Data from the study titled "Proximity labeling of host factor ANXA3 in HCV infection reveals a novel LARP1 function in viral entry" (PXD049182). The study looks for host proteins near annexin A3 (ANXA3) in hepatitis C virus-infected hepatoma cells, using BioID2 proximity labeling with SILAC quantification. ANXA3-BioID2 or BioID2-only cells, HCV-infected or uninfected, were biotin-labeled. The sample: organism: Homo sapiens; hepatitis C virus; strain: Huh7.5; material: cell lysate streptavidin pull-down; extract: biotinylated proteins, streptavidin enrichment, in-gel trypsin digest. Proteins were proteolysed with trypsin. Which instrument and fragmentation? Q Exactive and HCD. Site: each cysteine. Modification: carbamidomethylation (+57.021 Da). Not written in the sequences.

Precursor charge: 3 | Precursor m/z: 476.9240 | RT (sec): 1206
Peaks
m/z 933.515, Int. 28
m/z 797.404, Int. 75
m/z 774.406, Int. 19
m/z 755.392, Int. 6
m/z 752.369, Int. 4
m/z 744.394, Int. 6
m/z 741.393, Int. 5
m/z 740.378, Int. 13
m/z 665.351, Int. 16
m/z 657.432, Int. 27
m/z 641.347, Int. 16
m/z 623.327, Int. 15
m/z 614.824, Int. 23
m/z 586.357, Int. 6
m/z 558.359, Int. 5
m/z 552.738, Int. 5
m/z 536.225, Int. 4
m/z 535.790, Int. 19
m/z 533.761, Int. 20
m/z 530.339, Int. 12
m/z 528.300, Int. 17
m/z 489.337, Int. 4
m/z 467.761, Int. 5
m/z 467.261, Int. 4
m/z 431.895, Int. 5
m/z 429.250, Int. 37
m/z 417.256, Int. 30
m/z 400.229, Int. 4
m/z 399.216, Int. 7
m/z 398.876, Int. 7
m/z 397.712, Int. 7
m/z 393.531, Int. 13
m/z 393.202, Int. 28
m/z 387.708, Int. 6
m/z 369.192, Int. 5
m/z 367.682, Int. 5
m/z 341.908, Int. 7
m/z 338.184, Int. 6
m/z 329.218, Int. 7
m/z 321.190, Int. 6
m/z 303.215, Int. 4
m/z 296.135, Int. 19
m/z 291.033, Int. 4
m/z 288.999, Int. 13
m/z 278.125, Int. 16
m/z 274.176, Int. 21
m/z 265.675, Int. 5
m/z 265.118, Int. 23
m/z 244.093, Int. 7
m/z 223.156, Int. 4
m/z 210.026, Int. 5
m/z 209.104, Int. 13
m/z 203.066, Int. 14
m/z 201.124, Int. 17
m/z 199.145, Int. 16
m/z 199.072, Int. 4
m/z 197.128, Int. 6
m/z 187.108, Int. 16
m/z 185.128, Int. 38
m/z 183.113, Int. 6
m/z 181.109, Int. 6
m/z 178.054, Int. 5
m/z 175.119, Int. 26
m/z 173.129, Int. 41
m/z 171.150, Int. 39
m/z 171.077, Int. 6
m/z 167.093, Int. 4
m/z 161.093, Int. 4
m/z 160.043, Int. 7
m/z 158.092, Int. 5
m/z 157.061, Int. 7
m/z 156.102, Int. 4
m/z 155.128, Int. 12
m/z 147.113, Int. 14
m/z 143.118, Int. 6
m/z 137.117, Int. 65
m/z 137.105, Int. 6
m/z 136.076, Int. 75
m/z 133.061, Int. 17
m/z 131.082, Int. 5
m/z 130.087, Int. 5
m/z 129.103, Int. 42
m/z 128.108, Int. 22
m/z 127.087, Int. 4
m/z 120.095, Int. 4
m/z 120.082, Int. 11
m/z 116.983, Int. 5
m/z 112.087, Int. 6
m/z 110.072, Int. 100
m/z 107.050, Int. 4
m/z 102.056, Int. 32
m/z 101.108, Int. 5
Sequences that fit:
* VTSAHK(+8)GPDETLR(+10) - very strong, 99%
Modified residues: a heavy SILAC label on K6 and a heavy SILAC label on R13
Theoretical neutral mass: 1427.7488 Da
Matched intensity: 34%
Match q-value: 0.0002
Measured neutral mass: 1427.750 Da
Order not fixed by the main ion series: S3-A4, P8-D9, E10-L12
Ions assigned:
mz,ion
102.056,imm. E
110.072,imm. H
173.129,a2
183.113,b2-H2O
185.128,y1
201.124,b2
278.125,int SAH-H2O
296.135,int SAH
467.261,y8++
467.761,y8++ M+1
528.300,y4
535.790,y9++
614.824,y11++
665.351,y12++
740.378,y6
797.404,y7
933.515,y8